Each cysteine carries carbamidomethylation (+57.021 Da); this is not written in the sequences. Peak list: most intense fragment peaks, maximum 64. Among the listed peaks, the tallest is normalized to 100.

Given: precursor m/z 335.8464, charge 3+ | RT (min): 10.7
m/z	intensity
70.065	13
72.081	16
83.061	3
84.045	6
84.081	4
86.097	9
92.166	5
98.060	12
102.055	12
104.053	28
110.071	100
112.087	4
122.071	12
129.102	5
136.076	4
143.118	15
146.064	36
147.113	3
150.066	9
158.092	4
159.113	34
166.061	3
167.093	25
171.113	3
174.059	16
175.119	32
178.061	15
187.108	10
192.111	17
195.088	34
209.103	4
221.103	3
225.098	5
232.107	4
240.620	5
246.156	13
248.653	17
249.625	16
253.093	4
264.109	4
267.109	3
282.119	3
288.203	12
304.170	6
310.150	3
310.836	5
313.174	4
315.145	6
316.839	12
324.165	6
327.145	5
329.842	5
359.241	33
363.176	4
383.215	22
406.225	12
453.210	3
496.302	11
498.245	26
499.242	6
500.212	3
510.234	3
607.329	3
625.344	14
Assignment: GHSVEHALR
How sure: 0.99
Could also be: n/a
Modified residues: none
Molecular formula: C42H68N16O13
Mass error: +2.2 ppm
Share of listed intensity explained: 59%
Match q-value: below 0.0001
Organism: Mus musculus
Precursor neutral mass: 1004.517 Da
Residues the ladder does not order: none
Peak annotations: imm H at 110.071 | internal-SV-CO at 159.113 | b2 at 195.088 | y3 at 359.241 | y1 at 175.119 | a2 at 167.093 | y4++ at 248.653 | imm V at 72.081 | y5 at 625.344 | y7++ at 406.225 | y2 at 288.203 | y8+++ at 316.839 | imm E at 102.055 | y4 at 496.302 | internal-SV at 187.108 | imm L/I at 86.097 | y5-H2O++ at 304.170 | b6-H2O++ at 315.145 | internal-HSV at 324.165 | imm E-H2O at 84.045 | internal-HS at 225.098 | p-H2O+++ at 329.842 | y5++ at 313.174 | y1-NH3 at 158.092 | internal-HA at 209.103 | imm R-NH3 at 112.087 | b4-H2O at 363.176 | b3-H2O at 264.109 | b3 at 282.119 | b5 at 510.234 | y5-H2O at 607.329 | internal-HSVE at 453.210 | internal-EH at 267.109

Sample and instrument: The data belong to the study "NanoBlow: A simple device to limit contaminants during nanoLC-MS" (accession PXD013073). Material from Mus musculus was analysed. The proteins underwent trypsin digestion. The instrument was Q Exactive, and the fragmentation method was HCD.